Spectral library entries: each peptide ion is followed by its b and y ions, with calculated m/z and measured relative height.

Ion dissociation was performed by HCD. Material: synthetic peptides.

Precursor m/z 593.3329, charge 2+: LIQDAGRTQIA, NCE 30
203.139:158 (y2+)
227.175:447 (b2+)
355.234:118 (b3+)
470.261:92 (b4+)
480.249:184 (y9++)
492.267:158 (b9++)
536.791:53 (y10++)
541.298:26 (b5+)
548.809:13 (b10++)
588.346:39 (y5+)
645.368:342 (y6+)
716.405:394 (y7+)
754.421:53 (b7+)
831.432:723 (y8+)
855.468:53 (b8+)
959.490:999 (y9+)
983.527:289 (b9+)
1072.575:53 (y10+)

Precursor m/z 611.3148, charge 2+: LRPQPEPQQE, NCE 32
148.060:50 (y1+)
270.192:230 (b2+)
276.119:140 (y2+)
495.304:370 (b4+)
501.230:280 (y4+)
592.357:50 (b5+)
630.273:60 (y5+)
721.399:999 (b6+)
727.326:80 (y6+)
946.510:410 (b8+)
952.437:60 (y8+)

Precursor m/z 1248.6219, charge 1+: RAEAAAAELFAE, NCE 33
148.060:22 (y1+)
219.098:33 (y2+)
228.146:133 (b2+)
357.188:621 (b3+)
366.166:55 (y3+)
428.225:144 (b4+)
499.262:178 (b5+)
570.299:189 (b6+)
641.337:189 (b7+)
770.379:999 (b8+)
883.463:166 (b9+)
1030.532:244 (b10+)
1101.569:389 (b11+)

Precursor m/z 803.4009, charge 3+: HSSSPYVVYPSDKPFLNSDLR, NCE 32
175.119:90 (y1+)
225.098:330 (b2+)
248.611:30 (b5++)
288.203:739 (y2+)
312.130:40 (b3+)
330.143:50 (b6++)
379.677:130 (b7++)
399.162:130 (b4+)
403.230:10 (y3+)
429.211:100 (b8++)
481.259:90 (y8++)
490.262:30 (y4+)
496.215:10 (b5+)
545.306:80 (y9++)
602.820:30 (y10++)
604.305:90 (y5+)
646.336:30 (y11++)
659.278:290 (b6+)
694.862:350 (y12++)
717.389:100 (y6+)
758.347:470 (b7+)
776.394:190 (y13++)
825.928:30 (y14++)
857.415:440 (b8+)
864.457:100 (y7+)
875.462:30 (y15++)
961.510:999 (y8+)
1003.486:50 (b18++)
1005.520:100 (y17++)
1020.479:190 (b9+)
1049.036:30 (y18++)
1061.000:30 (b19++)
1089.605:190 (y9+)
1092.552:50 (y19++)
1117.531:20 (b10+)
1136.068:70 (y20++)
1204.632:60 (y10+)
1291.664:90 (y11+)
1319.590:30 (b12+)
1388.717:629 (y12+)
1447.685:10 (b13+)
1551.780:150 (y13+)
1650.849:70 (y14+)

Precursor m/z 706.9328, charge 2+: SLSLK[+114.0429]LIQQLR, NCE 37
175.119:150 (y1+)
201.123:250 (b2+)
288.155:200 (b3+)
288.203:90 (y2+)
401.239:20 (b4+)
416.262:180 (y3+)
506.817:90 (y7++)
544.320:460 (y4+)
563.359:30 (y8++)
606.875:10 (y9++)
643.377:30 (b5+)
657.404:659 (y5+)
756.461:20 (b6+)
770.488:999 (y6+)
1012.626:500 (y7+)
1125.710:130 (y8+)
1212.742:260 (y9+)

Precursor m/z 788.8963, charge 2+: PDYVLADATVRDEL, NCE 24
213.087:350 (b2+)
261.145:10 (y2+)
376.150:809 (b3+)
475.219:739 (b4+)
532.273:180 (y4+)
588.303:410 (b5+)
631.341:270 (y5+)
658.828:70 (b12++)
659.340:290 (b6+)
682.856:10 (y12++)
723.349:450 (b13++)
732.389:250 (y6+)
740.370:100 (y13++)
774.367:170 (b7+)
803.426:340 (y7+)
845.404:60 (b8+)
918.453:559 (y8+)
946.452:30 (b9+)
989.490:999 (y9+)
1102.574:899 (y10+)
1316.648:20 (b12+)
1364.706:140 (y12+)
1479.733:60 (y13+)

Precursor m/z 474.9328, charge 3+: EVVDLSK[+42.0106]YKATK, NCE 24
147.113:20 (y1+)
229.118:70 (b2+)
248.160:10 (y2+)
319.198:20 (y3+)
328.187:10 (b3+)
390.734:30 (y6++)
434.250:260 (y7++)
447.293:10 (y4+)
490.792:350 (y8++)
548.306:999 (y9++)
597.840:579 (y10++)
610.356:40 (y5+)
647.374:20 (y11++)
780.461:20 (y6+)
867.493:50 (y7+)

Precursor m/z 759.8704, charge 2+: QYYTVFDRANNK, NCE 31
147.113:87 (y1+)
261.156:152 (y2+)
292.129:456 (b2+)
375.199:65 (y3+)
432.720:22 (y7++)
446.236:43 (y4+)
455.193:261 (b3+)
482.254:87 (y8++)
532.778:152 (y9++)
556.240:65 (b4+)
602.337:304 (y5+)
614.309:282 (y10++)
686.818:130 (b11++)
695.841:152 (y11++)
717.364:261 (y6+)
864.432:977 (y7+)
963.501:500 (y8+)
1064.548:847 (y9+)
1073.505:22 (b8+)
1144.542:22 (b9+)
1227.612:999 (y10+)
1258.585:65 (b10+)
1372.628:43 (b11+)

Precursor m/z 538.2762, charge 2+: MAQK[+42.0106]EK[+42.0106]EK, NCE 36
147.113:210 (y1+)
203.085:350 (b2+)
276.155:180 (y2+)
331.143:120 (b3+)
373.208:40 (y5++)
437.237:100 (y6++)
446.261:519 (y3+)
472.756:80 (y7++)
501.249:50 (b4+)
575.304:609 (y4+)
630.292:10 (b5+)
745.409:999 (y5+)
873.468:430 (y6+)
944.505:639 (y7+)

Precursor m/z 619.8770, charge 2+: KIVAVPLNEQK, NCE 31
147.113:30 (y1+)
242.186:90 (b2+)
275.171:50 (y2+)
341.255:90 (b3+)
404.214:30 (y3+)
412.292:70 (b4+)
511.360:200 (b5+)
518.257:70 (y4+)
631.341:30 (y5+)
728.394:999 (y6+)
827.462:180 (y7+)
898.499:290 (y8+)
964.583:20 (b9+)
997.568:539 (y9+)
1110.652:110 (y10+)

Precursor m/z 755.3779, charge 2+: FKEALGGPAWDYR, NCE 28
175.119:50 (y1+)
276.171:300 (b2+)
338.182:624 (y2+)
405.213:200 (b3+)
453.209:50 (y3+)
476.250:125 (b4+)
589.334:275 (b5+)
639.289:50 (y4+)
646.356:75 (b6+)
681.844:150 (y12++)
703.377:75 (b7+)
807.378:175 (y6+)
864.400:250 (y7+)
921.421:999 (y8+)
1034.505:325 (y9+)
1057.547:50 (b10+)
1105.542:325 (y10+)
1172.573:225 (b11+)
1234.585:475 (y11+)